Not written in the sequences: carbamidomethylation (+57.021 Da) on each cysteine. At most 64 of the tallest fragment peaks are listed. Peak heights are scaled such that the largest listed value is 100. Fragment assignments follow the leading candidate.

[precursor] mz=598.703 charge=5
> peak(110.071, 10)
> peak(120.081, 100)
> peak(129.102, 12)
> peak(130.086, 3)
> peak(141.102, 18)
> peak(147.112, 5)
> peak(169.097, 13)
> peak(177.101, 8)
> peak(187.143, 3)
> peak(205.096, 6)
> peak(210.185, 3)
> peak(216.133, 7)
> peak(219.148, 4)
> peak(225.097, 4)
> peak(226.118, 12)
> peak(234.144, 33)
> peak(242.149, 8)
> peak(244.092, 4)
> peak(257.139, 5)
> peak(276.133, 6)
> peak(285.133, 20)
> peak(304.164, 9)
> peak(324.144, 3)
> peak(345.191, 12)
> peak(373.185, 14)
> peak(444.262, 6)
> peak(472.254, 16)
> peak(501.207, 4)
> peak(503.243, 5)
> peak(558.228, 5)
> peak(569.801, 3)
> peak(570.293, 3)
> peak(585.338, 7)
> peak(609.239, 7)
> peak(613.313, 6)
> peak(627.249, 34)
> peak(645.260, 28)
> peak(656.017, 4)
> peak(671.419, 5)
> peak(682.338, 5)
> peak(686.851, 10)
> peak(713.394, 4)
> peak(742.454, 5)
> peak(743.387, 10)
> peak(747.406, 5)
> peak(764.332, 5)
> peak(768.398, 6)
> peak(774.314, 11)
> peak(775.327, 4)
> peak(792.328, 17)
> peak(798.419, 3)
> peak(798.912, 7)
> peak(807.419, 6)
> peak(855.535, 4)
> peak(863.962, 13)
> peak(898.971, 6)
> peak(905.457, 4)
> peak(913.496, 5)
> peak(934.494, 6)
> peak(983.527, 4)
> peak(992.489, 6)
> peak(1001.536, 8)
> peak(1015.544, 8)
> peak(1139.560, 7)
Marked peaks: 147.112 = y1 +K, 234.144 = y2 +S, 503.243 = y5 +GPD, 1001.536 = y9, 569.801 = y10 2+ +H, 613.313 = y11 2+ +S, 686.851 = y12 2+ +F, 743.387 = y13 2+ +L, 807.419 = y14 2+ +Q, 863.962 = y15 2+ +L, 913.496 = y16 2+ +V, 1015.544 = y18 2+ +GF, 285.133 = b2 +HF, 501.207 = b4 +TD, 558.228 = b5 +G, 645.260 = b6 +S, 792.328 = b7 +F, 129.102 = y1-H2O, 130.086 = y1-NH3, 216.133 = y2-H2O, 983.527 = y9-H2O, 798.419 = y14-H2O 2+, 798.912 = y14-NH3 2+, 627.249 = b6-H2O, 774.314 = b7-H2O, 257.139 = a2, 764.332 = a7, 141.102 = internal PA-CO, 169.097 = internal PA, 177.101 = internal GF-CO, 205.096 = internal GF, 225.097 = internal SH, 226.118 = internal PAG, 242.149 = internal LQ, 276.133 = internal AGF, 304.164 = internal GFV, 373.185 = internal FPAG, 472.254 = internal PAGFV, 585.338 = internal PAGFVL, 110.071 = immonium H, 120.081 = immonium F
Proposed peptide: HFTDGSFPAGFVLQLFSHTQLRGPDSK
Confidence: 99%
Intensity explained: 82%
Protein match: Spindlin interactor and repressor of chromatin-binding protein (SPINDOC, Q9BUA3)
Organism: Homo sapiens
Measured neutral mass: 2988.479 Da
Order not fixed by the main ion series: H1-F2, T3-D4, P8-A9, G10-F11, T19-R22, G23-D25

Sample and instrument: In terms of species, the sample is from Homo sapiens. Proteins were subjected to digestion with trypsin. The technique used to fragment the peptides was HCD.